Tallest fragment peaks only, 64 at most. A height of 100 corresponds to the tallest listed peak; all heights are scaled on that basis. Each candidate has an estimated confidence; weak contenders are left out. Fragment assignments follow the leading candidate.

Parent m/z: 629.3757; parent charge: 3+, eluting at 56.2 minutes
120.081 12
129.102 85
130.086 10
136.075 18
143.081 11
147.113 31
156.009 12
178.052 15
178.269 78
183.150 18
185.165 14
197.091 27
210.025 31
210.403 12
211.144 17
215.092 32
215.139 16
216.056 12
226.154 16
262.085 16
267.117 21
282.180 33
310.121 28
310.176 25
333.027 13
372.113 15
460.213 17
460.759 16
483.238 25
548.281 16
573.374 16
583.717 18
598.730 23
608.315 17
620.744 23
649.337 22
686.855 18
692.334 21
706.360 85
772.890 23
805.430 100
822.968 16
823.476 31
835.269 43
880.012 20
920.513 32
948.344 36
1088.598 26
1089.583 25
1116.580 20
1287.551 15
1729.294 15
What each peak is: y1-H2O = 129.102, y8 = 920.513, y1 = 147.113, y15 2+ isotope = 823.476, y10 = 1088.598, y8 2+ = 460.759, b5 = 573.374, y15 2+ = 822.968, imm. F = 120.081, y1-NH3 = 130.086
Likeliest peptide: KLFLAPKPAPILESSFK [very likely, 90%]
Modified residues: none | Elemental formula: C92H148N20O22 | Calculated monoisotopic mass: 1885.1077 Da | Mass error: -1.3 ppm | Intensity explained: 21% | Backbone bonds with an ion: 5 of 16 | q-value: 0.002 | Organism: Mus musculus

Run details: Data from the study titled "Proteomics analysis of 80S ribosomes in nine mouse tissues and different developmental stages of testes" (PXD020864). Taxonomy: Mus musculus. 80S monosomes isolated; proteins extracted in urea buffer, trypsin digested, desalted on tC18 Sep-Pak; nanoLC (Easy-nLC 1200, PepMap C18 trap and 25 cm analytical column) coupled to Orbitrap Fusion Lumos. Sample conditions: material: brain; time: adult; extract: 80S ribosome (monosome) proteins. The protease here was trypsin. For these measurements the instrument was Orbitrap Fusion Lumos and fragmentation was done by HCD.